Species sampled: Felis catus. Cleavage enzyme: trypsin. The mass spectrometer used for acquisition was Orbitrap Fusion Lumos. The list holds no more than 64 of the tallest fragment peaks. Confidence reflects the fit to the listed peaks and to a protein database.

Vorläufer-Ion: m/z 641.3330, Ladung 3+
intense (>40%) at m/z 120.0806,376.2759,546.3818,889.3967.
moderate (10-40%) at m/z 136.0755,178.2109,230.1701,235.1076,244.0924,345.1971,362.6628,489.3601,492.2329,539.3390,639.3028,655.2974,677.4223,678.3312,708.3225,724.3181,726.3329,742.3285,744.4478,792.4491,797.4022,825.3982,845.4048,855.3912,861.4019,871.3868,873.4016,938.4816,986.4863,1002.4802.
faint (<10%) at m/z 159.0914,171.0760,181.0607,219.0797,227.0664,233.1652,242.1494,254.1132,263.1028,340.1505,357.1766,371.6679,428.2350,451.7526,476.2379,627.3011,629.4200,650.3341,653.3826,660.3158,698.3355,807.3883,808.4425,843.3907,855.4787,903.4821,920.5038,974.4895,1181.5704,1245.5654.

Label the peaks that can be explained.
{"120.0806": "Imm-F", "136.0755": "Imm-Y", "230.1701": "intact tag", "235.1076": "internal SF", "242.1494": "internal LQ", "244.0924": "internal QD", "345.1971": "b1", "357.1766": "internal LQD", "376.2759": "y1", "428.2350": "b2-64", "451.7526": "y6-18^2", "489.3601": "y2", "492.2329": "b2", "546.3818": "y3", "627.3011": "a3", "655.2974": "b3", "677.4223": "y4", "678.3312": "b4-64", "724.3181": "b4-18", "742.3285": "b4", "792.4491": "y5", "825.3982": "b5-64", "861.4019": "a5", "871.3868": "b5-18", "889.3967": "b5", "903.4821": "y6-17", "920.5038": "y6", "938.4816": "b6-64", "974.4895": "a6", "1002.4802": "b6", "1181.5704": "b8-64", "1245.5654": "b8"}

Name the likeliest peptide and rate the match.
* [TMT6plex]-DM[Oxidation]YSFLQDMGLK[TMT6plex] (prob. 99%)

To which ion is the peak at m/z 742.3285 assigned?
m/z 742.3285 is labelled b4, which refers to the first 4 residues (DMYS), charge 1+.

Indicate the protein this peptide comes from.
Alpha-2-macroglobulin (A2M, Q7SIH1, Bos taurus), residues 667 to 678; the same sequence is also encoded elsewhere (other genes: 1).

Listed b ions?
b1, b2, b3, b4, b5, b6 and b8.

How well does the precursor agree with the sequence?
Since the calculated m/z is 641.3316, the error works out to +2.1 ppm.